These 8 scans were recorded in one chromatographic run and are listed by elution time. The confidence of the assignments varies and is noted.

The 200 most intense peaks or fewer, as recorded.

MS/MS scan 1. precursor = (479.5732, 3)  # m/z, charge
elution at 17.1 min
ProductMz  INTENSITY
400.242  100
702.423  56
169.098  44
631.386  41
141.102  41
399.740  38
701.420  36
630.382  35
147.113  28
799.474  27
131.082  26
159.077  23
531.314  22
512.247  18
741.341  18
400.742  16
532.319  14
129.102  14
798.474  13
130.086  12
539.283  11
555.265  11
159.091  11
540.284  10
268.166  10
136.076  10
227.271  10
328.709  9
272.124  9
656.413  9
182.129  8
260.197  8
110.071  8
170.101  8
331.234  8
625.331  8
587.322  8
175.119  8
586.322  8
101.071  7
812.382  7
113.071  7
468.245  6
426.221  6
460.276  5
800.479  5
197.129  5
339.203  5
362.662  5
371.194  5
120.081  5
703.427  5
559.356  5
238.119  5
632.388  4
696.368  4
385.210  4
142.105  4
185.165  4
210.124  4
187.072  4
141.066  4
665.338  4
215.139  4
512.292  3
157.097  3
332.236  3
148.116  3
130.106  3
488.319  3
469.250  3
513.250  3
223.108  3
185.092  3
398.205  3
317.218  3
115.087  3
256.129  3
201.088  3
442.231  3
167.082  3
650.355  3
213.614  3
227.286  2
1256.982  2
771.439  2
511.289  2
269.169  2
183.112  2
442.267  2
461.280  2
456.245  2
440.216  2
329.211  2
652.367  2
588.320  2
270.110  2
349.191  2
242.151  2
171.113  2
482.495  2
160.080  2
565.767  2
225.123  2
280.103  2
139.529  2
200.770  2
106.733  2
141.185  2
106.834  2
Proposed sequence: QVST(-h2o)NLAWEHNR
How sure: 25%
Could also be: QVS(-h2o)TNLAWEHNR (10%)
Matched peaks, assuming the first: 101.071 a1; 110.071 imm H; 159.091 imm W; 175.119 y1; 210.124 b2-H2O; 213.614 y3²⁺; 362.662 y5-NH3²⁺; 398.205 b4; 426.221 y3; 512.247 b5; 513.250 b5 M+1; 555.265 y4; 625.331 b6; 696.368 b7; 741.341 y5; 812.382 y6

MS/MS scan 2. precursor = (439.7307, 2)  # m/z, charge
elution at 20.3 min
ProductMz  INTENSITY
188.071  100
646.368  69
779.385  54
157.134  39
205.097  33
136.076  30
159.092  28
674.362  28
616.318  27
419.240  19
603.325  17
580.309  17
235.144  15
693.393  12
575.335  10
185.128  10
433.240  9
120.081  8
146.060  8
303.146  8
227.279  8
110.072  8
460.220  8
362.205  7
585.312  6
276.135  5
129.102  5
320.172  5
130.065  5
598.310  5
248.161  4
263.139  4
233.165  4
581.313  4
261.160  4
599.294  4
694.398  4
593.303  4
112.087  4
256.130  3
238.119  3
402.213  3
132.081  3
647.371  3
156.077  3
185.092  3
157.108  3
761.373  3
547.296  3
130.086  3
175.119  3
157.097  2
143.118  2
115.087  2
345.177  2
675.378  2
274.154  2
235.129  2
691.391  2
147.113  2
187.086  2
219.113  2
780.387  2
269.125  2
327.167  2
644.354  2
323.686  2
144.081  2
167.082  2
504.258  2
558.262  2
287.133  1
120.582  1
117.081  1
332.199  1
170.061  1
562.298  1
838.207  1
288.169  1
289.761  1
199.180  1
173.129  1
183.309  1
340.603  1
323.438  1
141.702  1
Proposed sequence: VYRPSAW
How sure: 98%
Molecular formula: C42H59N11O10
Intensity explained: 53%
Specificity: one end was not made by the enzyme
Matched peaks: 112.087 imm R-NH3; 136.076 imm Y; 157.097 int(PS-CO); 159.092 imm W; 167.082 int(PS-H2O); 185.092 int(PS); 187.086 y1-H2O; 205.097 y1; 235.144 a2; 238.119 int(PSA-H2O); 256.130 int(PSA); 263.139 b2; 276.135 y2; 320.172 int(YR); 402.213 b3-NH3; 419.240 b3; 460.220 y4; 504.258 int(YRPS); 585.312 b5-H2O; 598.310 y5-H2O; 599.294 y5-NH3; 603.325 b5; 616.318 y5; 646.368 a6; 647.371 a6 M+1; 674.362 b6; 761.373 y6-H2O; 779.385 y6; 780.387 y6 M+1

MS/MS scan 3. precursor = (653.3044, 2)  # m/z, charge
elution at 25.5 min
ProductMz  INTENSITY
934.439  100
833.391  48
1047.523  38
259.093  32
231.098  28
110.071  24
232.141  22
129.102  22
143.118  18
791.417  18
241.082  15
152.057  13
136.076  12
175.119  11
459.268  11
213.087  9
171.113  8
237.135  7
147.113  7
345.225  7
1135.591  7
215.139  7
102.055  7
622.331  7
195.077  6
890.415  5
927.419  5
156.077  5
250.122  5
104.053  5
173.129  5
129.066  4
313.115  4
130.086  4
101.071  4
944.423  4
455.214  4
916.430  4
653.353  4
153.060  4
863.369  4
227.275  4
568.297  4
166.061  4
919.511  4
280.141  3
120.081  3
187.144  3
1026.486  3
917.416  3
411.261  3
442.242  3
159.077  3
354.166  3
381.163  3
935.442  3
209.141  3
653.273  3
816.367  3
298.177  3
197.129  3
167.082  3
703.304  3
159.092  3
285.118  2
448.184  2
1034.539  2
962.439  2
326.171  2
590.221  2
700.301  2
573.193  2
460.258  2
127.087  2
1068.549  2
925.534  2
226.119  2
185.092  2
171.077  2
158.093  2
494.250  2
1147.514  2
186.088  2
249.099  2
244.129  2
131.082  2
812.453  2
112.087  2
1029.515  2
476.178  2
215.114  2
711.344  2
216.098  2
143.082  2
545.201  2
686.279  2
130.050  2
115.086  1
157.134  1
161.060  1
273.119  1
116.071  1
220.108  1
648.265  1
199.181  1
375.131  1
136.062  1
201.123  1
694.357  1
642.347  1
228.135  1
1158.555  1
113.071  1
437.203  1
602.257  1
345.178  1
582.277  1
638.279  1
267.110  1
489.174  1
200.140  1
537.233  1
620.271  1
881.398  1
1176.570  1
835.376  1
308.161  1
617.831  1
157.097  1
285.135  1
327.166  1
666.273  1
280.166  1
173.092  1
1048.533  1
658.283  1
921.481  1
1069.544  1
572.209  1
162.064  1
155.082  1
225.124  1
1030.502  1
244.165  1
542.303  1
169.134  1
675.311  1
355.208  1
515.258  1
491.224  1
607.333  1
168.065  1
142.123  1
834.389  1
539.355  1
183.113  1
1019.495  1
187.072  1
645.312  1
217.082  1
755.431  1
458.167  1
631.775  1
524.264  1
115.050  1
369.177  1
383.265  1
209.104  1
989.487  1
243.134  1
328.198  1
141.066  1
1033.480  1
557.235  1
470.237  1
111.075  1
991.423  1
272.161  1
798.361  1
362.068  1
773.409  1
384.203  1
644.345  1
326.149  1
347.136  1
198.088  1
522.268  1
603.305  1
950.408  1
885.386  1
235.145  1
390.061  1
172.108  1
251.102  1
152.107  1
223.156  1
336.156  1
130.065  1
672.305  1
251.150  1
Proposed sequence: EELTN(-nh3)GGYNIGR
How sure: 40%
Matched peaks: 102.055 a1; 112.087 imm R-NH3; 115.050 int(GG); 136.076 imm Y; 143.118 int(IG-CO); 158.093 y1-NH3; 171.113 int(IG); 175.119 y1; 187.144 int(LT-CO); 197.129 int(LT-H2O); 200.140 int(NI-CO); 215.114 y2-NH3; 215.139 int(LT); 225.124 int(EL-H2O); 228.135 int(NI); 231.098 a2; 232.141 y2; 241.082 b2-H2O; 243.134 int(EL); 259.093 b2; 313.115 int(TN(-nh3)GG); 328.198 y3-NH3; 345.225 y3; 354.166 b3-H2O; 369.177 int(LTN(-nh3)G); 375.131 int(N(-nh3)GGY); 442.242 y4-NH3; 455.214 b4-H2O; 459.268 y4; 515.258 y10-H2O²⁺; 524.264 y10²⁺; 622.331 y5; 666.273 b7-H2O; 816.367 y8-NH3; 833.391 y8; 834.389 y8 M+1; 916.430 y9-H2O; 917.416 y9-NH3; 934.439 y9; 935.442 y9 M+1; 1029.515 y10-H2O; 1030.502 y10-NH3; 1047.523 y10; 1048.533 y10 M+1; 1158.555 y11-H2O; 1176.570 y11

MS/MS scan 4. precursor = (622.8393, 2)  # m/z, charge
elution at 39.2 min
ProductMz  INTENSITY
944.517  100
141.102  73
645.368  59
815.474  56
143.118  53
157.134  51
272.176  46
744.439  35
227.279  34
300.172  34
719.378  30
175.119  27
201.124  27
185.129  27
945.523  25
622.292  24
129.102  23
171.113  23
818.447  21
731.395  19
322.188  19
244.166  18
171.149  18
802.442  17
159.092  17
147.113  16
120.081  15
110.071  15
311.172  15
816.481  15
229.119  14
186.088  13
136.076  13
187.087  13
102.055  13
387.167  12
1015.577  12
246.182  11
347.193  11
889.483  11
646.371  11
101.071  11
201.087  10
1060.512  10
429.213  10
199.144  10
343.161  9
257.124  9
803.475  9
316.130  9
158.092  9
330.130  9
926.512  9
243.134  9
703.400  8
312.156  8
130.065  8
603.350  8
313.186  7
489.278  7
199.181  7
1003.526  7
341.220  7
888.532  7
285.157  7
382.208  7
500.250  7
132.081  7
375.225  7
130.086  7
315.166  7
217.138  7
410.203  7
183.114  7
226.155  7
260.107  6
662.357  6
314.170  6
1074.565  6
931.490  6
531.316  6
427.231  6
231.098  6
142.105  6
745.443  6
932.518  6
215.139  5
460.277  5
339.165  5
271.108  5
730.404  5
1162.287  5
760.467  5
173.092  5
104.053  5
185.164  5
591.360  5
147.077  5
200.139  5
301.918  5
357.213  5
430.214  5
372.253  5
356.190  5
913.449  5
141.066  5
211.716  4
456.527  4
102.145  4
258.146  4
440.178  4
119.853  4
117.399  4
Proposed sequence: GIANAVGMAIAEK
How sure: 99%
Molecular formula: C53H93N15O17S
Intensity explained: 17%
Specificity: one end was not made by the enzyme
Matched peaks: 102.055 imm E; 104.053 imm M; 129.102 y1-H2O; 130.086 y1-NH3; 143.118 a2; 147.113 y1; 171.113 b2; 258.146 y2-H2O; 339.165 b4-NH3; 347.193 y3; 356.190 b4; 410.203 b5-NH3; 427.231 b5; 460.277 y4; 531.316 y5; 662.357 y6; 719.378 y7; 818.447 y8; 889.483 y9; 1003.526 y10; 1074.565 y11

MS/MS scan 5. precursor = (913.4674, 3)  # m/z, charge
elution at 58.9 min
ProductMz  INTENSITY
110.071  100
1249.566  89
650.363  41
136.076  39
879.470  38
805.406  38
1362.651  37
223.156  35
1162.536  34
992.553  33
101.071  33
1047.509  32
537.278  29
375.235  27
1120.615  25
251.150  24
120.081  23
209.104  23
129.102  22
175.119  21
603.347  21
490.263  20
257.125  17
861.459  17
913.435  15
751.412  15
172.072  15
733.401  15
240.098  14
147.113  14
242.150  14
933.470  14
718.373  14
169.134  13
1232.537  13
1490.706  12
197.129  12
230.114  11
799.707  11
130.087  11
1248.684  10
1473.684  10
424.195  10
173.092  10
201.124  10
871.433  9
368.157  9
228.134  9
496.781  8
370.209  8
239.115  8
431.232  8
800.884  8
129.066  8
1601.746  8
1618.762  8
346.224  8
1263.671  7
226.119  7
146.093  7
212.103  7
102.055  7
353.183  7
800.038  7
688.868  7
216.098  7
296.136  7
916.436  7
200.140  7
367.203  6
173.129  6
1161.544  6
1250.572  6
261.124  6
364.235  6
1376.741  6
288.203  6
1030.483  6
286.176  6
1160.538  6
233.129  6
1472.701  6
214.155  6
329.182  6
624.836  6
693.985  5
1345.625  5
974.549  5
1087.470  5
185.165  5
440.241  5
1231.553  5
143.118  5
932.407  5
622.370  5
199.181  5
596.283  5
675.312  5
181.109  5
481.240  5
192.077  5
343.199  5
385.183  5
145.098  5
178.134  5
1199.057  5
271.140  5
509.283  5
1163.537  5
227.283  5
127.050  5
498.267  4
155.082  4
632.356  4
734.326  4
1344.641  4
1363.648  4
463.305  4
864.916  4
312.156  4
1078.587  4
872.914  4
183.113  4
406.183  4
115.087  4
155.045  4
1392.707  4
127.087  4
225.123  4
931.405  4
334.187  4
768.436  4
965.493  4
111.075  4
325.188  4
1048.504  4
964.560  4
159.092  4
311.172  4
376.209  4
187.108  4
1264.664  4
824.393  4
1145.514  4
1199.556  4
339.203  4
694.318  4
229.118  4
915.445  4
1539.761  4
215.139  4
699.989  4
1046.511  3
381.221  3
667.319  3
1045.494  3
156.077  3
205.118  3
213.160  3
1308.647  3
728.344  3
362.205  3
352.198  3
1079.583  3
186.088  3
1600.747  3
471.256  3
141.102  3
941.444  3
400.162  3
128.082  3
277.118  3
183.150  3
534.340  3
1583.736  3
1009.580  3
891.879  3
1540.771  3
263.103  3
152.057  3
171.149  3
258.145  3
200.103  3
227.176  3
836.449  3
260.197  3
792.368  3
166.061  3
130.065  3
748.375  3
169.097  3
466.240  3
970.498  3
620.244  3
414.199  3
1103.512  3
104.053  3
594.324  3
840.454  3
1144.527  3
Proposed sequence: AHSQLLTQLQQQLSDNQSDIDSLR
How sure: 99%
Molecular formula: C113H188N36O43
Intensity explained: 61%
Specificity: one end was not made by the enzyme
Matched peaks: 101.071 imm Q; 110.071 imm H; 111.075 imm H M+1; 173.129 int(LS-CO); 175.119 y1; 181.109 a2; 183.113 int(LS-H2O); 197.129 int(LT-H2O); 199.181 int(LL-CO); 201.124 int(LS); 209.104 b2; 212.103 int(TQ-H2O); 214.155 int(QL-CO); 215.139 int(LT); 216.098 int(SQ); 227.176 int(LL); 229.118 int(DI); 230.114 int(TQ); 242.150 int(QL); 257.125 int(QQ); 288.203 y2; 296.136 b3; 311.172 int(SQL-H2O); 325.188 int(LTQ-H2O); 329.182 int(SQL); 343.199 int(LTQ); 367.203 b7-H2O²⁺; 370.209 int(QLQ); 375.235 y3; 376.209 b7²⁺; 385.183 int(QQQ); 406.183 b4-H2O; 424.195 b4; 431.232 b8-H2O²⁺; 440.241 b8²⁺; 466.240 int(HSQL); 471.256 int(TQLQ); 490.263 y4; 496.781 b9²⁺; 498.267 int(QLQQ); 509.283 a5; 537.278 b5; 603.347 y5; 622.370 a6; 624.836 b11²⁺; 632.356 b6-H2O; 650.363 b6; 688.868 b12²⁺; 718.373 y6; 733.401 b7-H2O; 751.412 b7; 800.884 y14-H2O²⁺; 805.406 y7; 861.459 b8-H2O; 864.916 y15-H2O²⁺; 879.470 b8; 916.436 y8-NH3; 933.470 y8; 964.560 a9; 974.549 b9-H2O; 992.553 b9; 1030.483 y9-NH3; 1047.509 y9; 1048.504 y9 M+1; 1120.615 b10; 1144.527 y10-H2O; 1145.514 y10-NH3; 1162.536 y10; 1163.537 y10 M+1; 1231.553 y11-H2O; 1232.537 y11-NH3; 1249.566 y11; 1250.572 y11 M+1; 1344.641 y12-H2O; 1345.625 y12-NH3; 1362.651 y12; 1363.648 y12 M+1; 1376.741 b12; 1472.701 y13-H2O; 1473.684 y13-NH3; 1490.706 y13; 1600.747 y14-H2O; 1601.746 y14-NH3; 1618.762 y14

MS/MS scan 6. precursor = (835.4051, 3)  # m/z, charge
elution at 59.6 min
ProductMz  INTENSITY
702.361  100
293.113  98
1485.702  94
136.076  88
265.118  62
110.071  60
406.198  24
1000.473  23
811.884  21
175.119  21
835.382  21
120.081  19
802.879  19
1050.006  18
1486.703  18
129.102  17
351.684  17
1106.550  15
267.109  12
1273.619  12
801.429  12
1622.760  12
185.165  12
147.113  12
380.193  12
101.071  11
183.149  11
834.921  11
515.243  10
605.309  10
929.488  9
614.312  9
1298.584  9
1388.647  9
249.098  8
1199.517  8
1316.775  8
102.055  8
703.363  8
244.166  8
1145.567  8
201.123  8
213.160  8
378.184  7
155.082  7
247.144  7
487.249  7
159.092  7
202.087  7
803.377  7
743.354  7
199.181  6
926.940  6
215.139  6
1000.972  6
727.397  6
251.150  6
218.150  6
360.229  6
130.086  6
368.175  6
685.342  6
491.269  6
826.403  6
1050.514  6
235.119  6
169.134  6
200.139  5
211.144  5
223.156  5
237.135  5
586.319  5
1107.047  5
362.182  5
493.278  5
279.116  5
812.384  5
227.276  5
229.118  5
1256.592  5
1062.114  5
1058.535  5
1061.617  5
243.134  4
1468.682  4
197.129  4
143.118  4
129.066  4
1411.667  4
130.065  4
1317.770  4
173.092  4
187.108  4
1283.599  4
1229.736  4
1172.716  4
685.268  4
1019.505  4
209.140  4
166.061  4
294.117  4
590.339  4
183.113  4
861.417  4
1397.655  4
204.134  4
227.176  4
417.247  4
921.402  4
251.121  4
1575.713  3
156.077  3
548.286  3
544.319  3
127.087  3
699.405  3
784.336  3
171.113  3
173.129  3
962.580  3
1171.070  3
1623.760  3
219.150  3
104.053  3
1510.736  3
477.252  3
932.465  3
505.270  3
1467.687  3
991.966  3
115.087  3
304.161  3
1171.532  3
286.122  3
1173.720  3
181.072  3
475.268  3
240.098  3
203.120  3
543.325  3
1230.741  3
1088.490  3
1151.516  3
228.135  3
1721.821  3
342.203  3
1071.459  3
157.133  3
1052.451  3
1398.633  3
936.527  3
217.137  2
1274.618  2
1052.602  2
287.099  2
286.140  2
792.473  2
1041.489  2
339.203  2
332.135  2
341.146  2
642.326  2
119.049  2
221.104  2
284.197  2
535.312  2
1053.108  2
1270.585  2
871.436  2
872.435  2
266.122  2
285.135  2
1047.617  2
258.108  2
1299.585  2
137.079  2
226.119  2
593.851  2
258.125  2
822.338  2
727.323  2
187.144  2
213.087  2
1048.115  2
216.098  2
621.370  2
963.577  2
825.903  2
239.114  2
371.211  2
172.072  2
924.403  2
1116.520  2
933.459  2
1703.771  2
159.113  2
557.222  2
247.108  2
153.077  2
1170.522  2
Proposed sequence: YEIVFMVHPDQSEQVPGMIER
How sure: 99%
Molecular formula: C111H170N28O34S2
Intensity explained: 69%
Specificity: one end was not made by the enzyme
Matched peaks: 101.071 imm Q; 102.055 imm E; 104.053 imm M; 110.071 imm H; 120.081 imm F; 127.087 int(PG-CO); 136.076 imm Y; 137.079 imm Y M+1; 155.082 int(PG); 169.134 int(VP-CO); 175.119 y1; 185.165 int(IV-CO); 197.129 int(VP); 200.139 int(QV-CO); 209.140 int(VH-CO); 213.087 int(PD); 213.160 int(IV); 215.139 int(EI-CO); 216.098 int(QS); 219.150 int(VF-CO); 228.135 int(QV); 235.119 int(HP); 237.135 int(VH); 240.098 int(EQ-H2O); 243.134 int(EI); 247.144 int(VF); 251.121 int(FM-CO); 258.108 int(EQ); 265.118 a2; 266.122 a2 M+1; 279.116 int(FM); 286.122 int(PGM); 293.113 b2; 294.117 b2 M+1; 304.161 y2; 341.146 int(PDQ); 342.203 int(EIV); 351.684 y6²⁺; 360.229 int(IVF); 368.175 int(MVH); 378.184 int(VFM); 406.198 b3; 417.247 y3; 477.252 int(VFMV); 491.269 int(IVFM); 505.270 b4; 515.243 int(FMVH); 548.286 y4; 557.222 int(PDQSE); 605.309 y5; 702.361 y6; 703.363 y6 M+1; 743.354 y13²⁺; 801.429 y7; 802.879 y14-H2O²⁺; 803.377 y14-H2O²⁺ M+1; 811.884 y14²⁺; 812.384 y14²⁺ M+1; 861.417 y15²⁺; 926.940 y16²⁺; 929.488 y8; 991.966 y17-NH3²⁺; 1000.473 y17²⁺; 1000.972 y17²⁺ M+1; 1019.505 b8; 1050.006 y18²⁺; 1050.514 y18²⁺ M+1; 1058.535 y9; 1106.550 y19²⁺; 1107.047 y19²⁺ M+1; 1145.567 y10; 1171.070 y20²⁺; 1256.592 y11-NH3; 1273.619 y11; 1274.618 y11 M+1; 1388.647 y12; 1467.687 y13-H2O; 1468.682 y13-NH3; 1485.702 y13; 1486.703 y13 M+1; 1575.713 b13; 1622.760 y14; 1623.760 y14 M+1; 1703.771 b14; 1721.821 y15

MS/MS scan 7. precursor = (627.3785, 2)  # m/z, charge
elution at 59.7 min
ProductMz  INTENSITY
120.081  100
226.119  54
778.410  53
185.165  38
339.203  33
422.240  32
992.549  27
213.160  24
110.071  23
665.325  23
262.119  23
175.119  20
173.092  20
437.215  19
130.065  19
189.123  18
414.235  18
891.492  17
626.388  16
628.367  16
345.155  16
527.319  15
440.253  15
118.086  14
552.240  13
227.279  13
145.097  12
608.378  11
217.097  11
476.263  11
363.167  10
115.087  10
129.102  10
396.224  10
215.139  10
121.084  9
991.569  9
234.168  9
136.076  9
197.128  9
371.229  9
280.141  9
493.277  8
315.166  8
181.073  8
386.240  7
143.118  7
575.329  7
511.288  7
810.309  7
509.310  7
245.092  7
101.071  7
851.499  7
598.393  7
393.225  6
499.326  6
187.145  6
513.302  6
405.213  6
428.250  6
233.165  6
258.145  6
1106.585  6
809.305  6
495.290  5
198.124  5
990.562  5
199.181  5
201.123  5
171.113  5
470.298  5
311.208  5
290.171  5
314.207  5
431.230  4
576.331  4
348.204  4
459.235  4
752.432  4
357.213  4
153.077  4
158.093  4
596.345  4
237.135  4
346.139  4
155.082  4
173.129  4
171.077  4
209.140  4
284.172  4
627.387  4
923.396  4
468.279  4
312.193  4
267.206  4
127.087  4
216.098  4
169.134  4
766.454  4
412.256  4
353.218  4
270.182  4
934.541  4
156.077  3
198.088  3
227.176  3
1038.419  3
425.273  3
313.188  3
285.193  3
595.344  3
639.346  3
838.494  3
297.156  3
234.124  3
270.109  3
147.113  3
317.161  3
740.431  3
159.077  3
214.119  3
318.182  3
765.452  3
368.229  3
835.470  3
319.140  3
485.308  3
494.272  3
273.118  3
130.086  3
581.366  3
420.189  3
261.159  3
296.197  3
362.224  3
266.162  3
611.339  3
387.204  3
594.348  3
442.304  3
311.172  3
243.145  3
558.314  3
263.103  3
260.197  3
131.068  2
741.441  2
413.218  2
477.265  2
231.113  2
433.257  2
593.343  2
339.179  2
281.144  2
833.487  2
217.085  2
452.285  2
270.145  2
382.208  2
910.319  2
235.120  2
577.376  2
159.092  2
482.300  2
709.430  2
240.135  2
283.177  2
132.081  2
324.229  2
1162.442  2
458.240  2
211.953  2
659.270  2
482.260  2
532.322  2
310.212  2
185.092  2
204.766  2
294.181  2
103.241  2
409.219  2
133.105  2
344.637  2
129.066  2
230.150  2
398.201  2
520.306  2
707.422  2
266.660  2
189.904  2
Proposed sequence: IVTGVGVPQITAV
How sure: 98%
Molecular formula: C57H100N14O17
Intensity explained: 15%
Specificity: one end was not made by the enzyme
Matched peaks: 101.071 imm Q; 118.086 y1; 171.113 y2-H2O; 185.165 a2; 189.123 y2; 213.160 b2; 290.171 y3; 296.197 b3-H2O; 314.207 b3; 353.218 b4-H2O; 371.229 b4; 442.304 a5; 452.285 b5-H2O; 470.298 b5; 499.326 a6; 509.310 b6-H2O; 513.302 y5-H2O; 527.319 b6; 608.378 b7-H2O; 611.339 y6-NH3; 709.430 y7-H2O; 766.454 y8-H2O; 833.487 b9-H2O; 851.499 b9

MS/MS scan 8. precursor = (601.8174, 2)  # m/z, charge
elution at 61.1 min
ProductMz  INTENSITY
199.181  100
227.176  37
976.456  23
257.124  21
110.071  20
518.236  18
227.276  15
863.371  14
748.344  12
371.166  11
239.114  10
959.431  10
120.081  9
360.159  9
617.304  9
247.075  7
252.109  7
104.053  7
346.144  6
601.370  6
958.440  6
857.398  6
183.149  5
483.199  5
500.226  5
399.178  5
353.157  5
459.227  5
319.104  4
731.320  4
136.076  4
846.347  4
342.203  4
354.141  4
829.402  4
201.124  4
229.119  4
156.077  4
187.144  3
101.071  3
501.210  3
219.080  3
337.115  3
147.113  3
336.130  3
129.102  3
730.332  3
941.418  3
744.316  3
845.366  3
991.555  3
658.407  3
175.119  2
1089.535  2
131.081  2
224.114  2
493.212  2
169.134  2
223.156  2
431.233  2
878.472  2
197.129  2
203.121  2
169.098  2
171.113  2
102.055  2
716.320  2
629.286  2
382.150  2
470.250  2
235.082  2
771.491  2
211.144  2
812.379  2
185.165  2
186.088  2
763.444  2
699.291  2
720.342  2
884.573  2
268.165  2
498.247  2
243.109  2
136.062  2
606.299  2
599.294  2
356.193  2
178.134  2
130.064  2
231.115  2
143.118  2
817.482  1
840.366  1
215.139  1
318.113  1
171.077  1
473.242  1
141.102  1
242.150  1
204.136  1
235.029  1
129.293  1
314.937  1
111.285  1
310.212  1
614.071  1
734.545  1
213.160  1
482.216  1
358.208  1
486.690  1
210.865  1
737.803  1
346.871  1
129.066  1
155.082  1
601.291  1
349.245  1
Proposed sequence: IILDMVFNHT
How sure: 99%
Molecular formula: C55H87N13O15S
Intensity explained: 70%
Specificity: one end was not made by the enzyme
Matched peaks: 102.055 y1-H2O; 104.053 imm M; 110.071 imm H; 120.081 imm F; 199.181 a2; 201.124 int(LD-CO); 203.121 int(MV-CO); 219.080 int(DM-CO); 224.114 int(NH-CO); 227.176 b2; 229.119 int(LD); 231.115 int(MV); 239.114 y2-H2O; 247.075 int(DM); 252.109 int(NH); 257.124 y2; 342.203 int(ILD); 346.144 int(DMV); 353.157 y3-H2O; 354.141 y3-NH3; 360.159 int(LDM); 371.166 y3; 399.178 int(FNH); 459.227 int(LDMV); 473.242 int(ILDM); 493.212 int(DMVF); 498.247 int(VFNH); 500.226 y4-H2O; 501.210 y4-NH3; 518.236 y4; 599.294 y5-H2O; 617.304 y5; 730.332 y6-H2O; 731.320 y6-NH3; 748.344 y6; 845.366 y7-H2O; 846.347 y7-NH3; 863.371 y7; 958.440 y8-H2O; 959.431 y8-NH3; 976.456 y8; 1089.535 y9

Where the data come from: The protease used was trypsin. The method of fragmentation was HCD.